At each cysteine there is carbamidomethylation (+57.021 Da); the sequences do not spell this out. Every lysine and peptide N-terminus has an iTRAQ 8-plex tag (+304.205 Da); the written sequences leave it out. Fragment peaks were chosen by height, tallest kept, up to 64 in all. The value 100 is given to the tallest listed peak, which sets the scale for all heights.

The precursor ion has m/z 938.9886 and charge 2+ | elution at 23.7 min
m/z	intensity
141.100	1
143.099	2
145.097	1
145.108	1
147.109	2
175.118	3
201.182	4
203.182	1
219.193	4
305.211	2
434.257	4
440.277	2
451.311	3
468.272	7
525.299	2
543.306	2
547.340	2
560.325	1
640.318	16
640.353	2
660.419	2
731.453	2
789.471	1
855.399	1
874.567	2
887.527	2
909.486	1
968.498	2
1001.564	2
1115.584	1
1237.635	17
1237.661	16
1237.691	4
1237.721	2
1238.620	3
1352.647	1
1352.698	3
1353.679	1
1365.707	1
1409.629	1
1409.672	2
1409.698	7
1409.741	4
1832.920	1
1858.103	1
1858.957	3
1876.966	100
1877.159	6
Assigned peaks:
y1 175.118
tag ion 305.211
a1 440.277
b1 468.272
b2 525.299
y6 560.325
b3 640.318
b6 855.399
y9 909.486
b7 968.498
b8 1115.584
y13 1237.661
y14 1352.698
y15 1409.698
p 1876.966
Proposed peptides:
1. YGN(+0.98)GASIFTTSGVAAR (very strong, 99%)
Modifications: deamidation on N3
Elemental formula: C75[13C]7H129N22[15N]O27
Monoisotopic mass: 1875.9633 Da
Error: -0.4 ppm
Matched intensity: 65%
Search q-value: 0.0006
Residues the ladder does not order: G4-S6, S11-A15

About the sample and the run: The material is from Arachis hypogaea. The sample: run type: fraction series; material: shell; extract: high-pH reversed-phase peptide fraction; itraq channels: mixed treatment conditions. The proteins underwent trypsin digestion. Data were collected on TripleTOF 5600.